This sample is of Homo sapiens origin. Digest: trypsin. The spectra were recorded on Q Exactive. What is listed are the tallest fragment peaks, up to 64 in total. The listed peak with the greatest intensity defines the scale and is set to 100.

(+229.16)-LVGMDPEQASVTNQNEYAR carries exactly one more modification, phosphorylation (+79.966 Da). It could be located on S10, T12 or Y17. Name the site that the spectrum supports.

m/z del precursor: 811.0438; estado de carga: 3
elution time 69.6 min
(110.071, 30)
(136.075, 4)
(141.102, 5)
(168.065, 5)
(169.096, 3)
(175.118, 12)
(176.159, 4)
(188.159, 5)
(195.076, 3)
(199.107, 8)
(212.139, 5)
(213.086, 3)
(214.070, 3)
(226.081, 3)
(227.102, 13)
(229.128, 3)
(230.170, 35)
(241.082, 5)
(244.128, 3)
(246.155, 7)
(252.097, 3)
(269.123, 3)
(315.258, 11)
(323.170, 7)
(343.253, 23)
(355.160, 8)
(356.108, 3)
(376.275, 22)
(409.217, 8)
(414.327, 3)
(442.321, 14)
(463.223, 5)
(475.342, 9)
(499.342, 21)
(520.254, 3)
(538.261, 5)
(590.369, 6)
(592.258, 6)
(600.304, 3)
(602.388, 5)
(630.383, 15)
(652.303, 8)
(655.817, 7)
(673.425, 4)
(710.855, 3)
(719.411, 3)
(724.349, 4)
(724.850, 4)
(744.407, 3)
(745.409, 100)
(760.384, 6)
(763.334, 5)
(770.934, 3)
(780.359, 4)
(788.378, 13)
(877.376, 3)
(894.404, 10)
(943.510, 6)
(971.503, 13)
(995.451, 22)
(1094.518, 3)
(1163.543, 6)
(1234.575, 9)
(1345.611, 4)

It is S10, and not T12, that fits y(8) at 995.451 and y(9) at 1094.518. A modification at S10 accounts for y(5) at 652.303, y(7) at 894.404 and y(8) at 995.451, whereas one at Y17 does not. Answer: S10 ((+229.16)-LVGMDPEQAS(+79.97)VTNQNEYAR).

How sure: 0.99
Ion assignments: 136.075: imm Y, 175.118: y(1), 199.107: internal PE-28, 213.086: internal DP, 227.102: internal PE, 229.128: y(2)-17, 230.170: intact tag, 246.155: y(2), 315.258: a(1), 343.253: b(1), 355.160: internal PEQ, 409.217: y(3), 414.327: a(2), 442.321: b(2), 499.342: b(3), 520.254: y(4)-18, 538.261: y(4), 602.388: a(4), 630.383: b(4), 652.303: y(5), 745.409: b(5), 763.334: y(6)-17, 780.359: y(6), 877.376: y(7)-17, 894.404: y(7), 943.510: a(7), 971.503: b(7), 995.451: y(8), 1094.518: y(9), 1163.543: y(10)-98, 1234.575: y(11)-98